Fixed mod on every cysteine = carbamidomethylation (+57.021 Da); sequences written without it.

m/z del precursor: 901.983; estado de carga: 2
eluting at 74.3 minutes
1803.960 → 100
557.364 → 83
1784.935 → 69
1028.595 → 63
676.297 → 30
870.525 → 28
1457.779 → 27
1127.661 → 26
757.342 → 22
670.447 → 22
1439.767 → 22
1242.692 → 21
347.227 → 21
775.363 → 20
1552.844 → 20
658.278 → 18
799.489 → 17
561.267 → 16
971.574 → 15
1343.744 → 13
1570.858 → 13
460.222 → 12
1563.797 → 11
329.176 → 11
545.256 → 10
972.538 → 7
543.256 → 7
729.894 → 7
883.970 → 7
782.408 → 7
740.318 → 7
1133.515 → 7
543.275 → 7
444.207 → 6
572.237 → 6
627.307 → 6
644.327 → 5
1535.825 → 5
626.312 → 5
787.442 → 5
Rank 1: MTINTDVGTAELPITVK
Reliability: near certain
Runners-up: nothing close
Modifications: none; Formula: C78H135N19O27S; Share of listed intensity explained: 63%; Bonds covered: 12 of 16; Precursor neutral mass: 1801.951 Da; Residues the ladder does not order: M1-T2, P13-I14, T15-K17
Assigned peaks:
557.364,y5
1028.595,y10
676.297,b6
870.525,y8
1457.779,y14
1127.661,y11
670.447,y6
1439.767,y14-H2O
1242.692,y12
347.227,y3
775.363,b7
1552.844,y15-H2O
658.278,b6-H2O
799.489,y7
561.267,b5
971.574,y9
1343.744,y13
1570.858,y15
460.222,b4
543.256,b5-H2O
1133.515,b11
444.207,INTD internal

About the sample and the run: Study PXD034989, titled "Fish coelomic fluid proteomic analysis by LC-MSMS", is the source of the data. Enzyme used for proteolysis: trypsin. Tandem mass spectra were obtained on timsTOF Pro.